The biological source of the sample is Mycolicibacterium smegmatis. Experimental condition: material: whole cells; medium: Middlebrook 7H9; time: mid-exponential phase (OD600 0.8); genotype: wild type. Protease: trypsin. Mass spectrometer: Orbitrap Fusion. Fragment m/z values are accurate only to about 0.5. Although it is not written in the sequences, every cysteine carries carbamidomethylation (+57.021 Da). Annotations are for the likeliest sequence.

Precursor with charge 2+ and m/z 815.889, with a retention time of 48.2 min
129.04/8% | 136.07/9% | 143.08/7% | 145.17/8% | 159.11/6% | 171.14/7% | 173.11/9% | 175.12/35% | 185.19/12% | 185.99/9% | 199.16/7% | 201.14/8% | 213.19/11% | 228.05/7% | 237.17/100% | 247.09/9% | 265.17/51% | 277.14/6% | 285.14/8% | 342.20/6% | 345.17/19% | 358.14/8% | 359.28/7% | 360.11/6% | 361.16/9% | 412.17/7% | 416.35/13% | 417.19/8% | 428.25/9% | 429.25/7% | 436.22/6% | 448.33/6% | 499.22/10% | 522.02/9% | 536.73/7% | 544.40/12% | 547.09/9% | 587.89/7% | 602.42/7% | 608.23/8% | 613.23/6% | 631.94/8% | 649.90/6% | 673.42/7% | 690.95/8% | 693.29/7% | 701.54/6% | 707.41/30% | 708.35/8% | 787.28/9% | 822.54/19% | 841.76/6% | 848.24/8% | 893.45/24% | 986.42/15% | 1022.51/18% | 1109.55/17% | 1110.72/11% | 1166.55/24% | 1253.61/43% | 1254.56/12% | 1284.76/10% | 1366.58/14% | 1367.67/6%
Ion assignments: immonium Y = 136.07; y1 = 175.12; a2 = 237.17; b2-H2O = 247.09; b2 = 265.17; y3 = 345.17; b3-NH3 = 361.16; y4 = 416.35; y5 = 544.40; y6 = 707.41; y6 iso1 = 708.35; y7 = 822.54; y8 = 893.45; y9 = 1022.51; y10 = 1109.55; y10 iso1 = 1110.72; y11 = 1166.55; y12 = 1253.61; y12 iso1 = 1254.56; y13 = 1366.58; y13 iso1 = 1367.67
Assignment: TYLSGSEADYQAAVR (99%)
Modifications: none; Calculated monoisotopic mass: 1629.7635 Da; Explained intensity: 59%; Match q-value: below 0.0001; Source protein: Coa-transferase (Alpha subunit) (MSMEI_5841, I7GFY8); Residues: 271-285; Neutral mass: 1629.763 Da; Order not fixed by the main ion series: T1-Y2, A13-V14